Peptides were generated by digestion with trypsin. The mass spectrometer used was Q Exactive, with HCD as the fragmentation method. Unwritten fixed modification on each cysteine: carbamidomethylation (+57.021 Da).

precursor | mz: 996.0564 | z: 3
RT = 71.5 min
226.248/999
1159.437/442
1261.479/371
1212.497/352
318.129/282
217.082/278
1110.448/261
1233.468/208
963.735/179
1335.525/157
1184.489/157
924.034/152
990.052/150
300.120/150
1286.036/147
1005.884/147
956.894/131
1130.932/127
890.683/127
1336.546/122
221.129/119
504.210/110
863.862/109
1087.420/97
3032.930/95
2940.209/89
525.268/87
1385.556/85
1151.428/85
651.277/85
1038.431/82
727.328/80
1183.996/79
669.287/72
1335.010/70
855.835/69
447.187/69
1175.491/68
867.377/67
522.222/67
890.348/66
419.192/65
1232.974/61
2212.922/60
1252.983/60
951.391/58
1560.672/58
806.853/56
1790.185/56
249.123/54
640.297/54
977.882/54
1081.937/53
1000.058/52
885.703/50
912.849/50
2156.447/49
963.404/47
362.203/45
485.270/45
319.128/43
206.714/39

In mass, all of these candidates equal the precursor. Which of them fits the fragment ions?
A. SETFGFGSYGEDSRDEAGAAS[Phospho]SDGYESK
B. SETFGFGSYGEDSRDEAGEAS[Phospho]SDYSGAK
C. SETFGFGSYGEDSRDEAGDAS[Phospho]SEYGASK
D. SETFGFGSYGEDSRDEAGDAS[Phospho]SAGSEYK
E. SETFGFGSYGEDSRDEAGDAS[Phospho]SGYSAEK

Choice B (SETFGFGSYGEDSRDEAGEAS[Phospho]SDYSGAK).

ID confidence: 95%
Interpreted peaks: 217.082 -> b(2); 221.129 -> internal TF-CO; 249.123 -> internal TF; 300.120 -> b(3)-H2O; 318.129 -> b(3); 362.203 -> y(4); 447.187 -> b(4)-H2O; 504.210 -> b(5)-H2O; 522.222 -> b(5); 525.268 -> y(5); 640.297 -> y(6); 651.277 -> b(6)-H2O; 669.287 -> b(6); 727.328 -> y(7); 863.862 -> y(17)-H3PO4 2+; 867.377 -> y(9)-H3PO4; 890.348 -> y(25) 3+; 890.683 -> y(25) 3+ 13C; 912.849 -> y(17) 2+; 924.034 -> y(26) 3+; 956.894 -> y(19)-H3PO4 2+; 963.404 -> precursor-H3PO4 3+; 990.052 -> precursor-H2O 3+; 1005.884 -> y(19) 2+; 1038.431 -> y(20)-H3PO4 2+; 1081.937 -> y(21)-H3PO4 2+; 1087.420 -> y(20) 2+; 1110.448 -> y(22)-H3PO4 2+; 1130.932 -> y(21) 2+; 1151.428 -> y(11); 1159.437 -> y(22) 2+; 1183.996 -> y(23)-H3PO4 2+; 1184.489 -> y(23)-H3PO4 2+ 13C; 1212.497 -> y(24)-H3PO4 2+; 1232.974 -> y(23) 2+; 1252.983 -> y(24)-NH3 2+; 1261.479 -> y(24) 2+; 1286.036 -> y(25)-H3PO4 2+; 1335.010 -> y(25) 2+; 1336.546 -> y(26)-H3PO4 2+; 1385.556 -> y(26) 2+